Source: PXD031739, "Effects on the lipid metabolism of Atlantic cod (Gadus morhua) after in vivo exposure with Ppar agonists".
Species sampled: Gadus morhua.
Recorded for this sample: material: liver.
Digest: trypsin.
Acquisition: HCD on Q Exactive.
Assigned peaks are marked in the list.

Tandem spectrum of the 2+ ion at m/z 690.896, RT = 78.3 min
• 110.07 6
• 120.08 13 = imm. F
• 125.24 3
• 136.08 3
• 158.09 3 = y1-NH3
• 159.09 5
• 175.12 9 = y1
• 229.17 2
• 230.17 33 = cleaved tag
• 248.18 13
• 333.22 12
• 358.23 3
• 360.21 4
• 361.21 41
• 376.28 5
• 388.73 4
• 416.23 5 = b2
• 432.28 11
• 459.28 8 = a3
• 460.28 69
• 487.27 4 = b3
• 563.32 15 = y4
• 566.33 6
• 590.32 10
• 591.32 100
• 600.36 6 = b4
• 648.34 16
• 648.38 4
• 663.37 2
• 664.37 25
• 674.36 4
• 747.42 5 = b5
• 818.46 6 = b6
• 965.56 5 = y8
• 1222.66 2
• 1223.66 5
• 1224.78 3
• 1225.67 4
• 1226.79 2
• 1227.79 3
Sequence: [+229.1629]-ADAIFAFQLR
ID confidence: 99%
Modifications: a TMT 6/10/11-plex tag on the N-terminus
Molecular formula: C62[13C]4H102N15[15N]O16
Bond coverage: 6 of 9
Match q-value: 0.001
From protein: 3'-phosphoadenosine 5'-phosphosulfate synthase 2a (LOC115559783, A0A8C5AM64)
Location: 417-426
Neutral mass: 1379.777 Da
Order taken from the database: A1-D2, F7-L9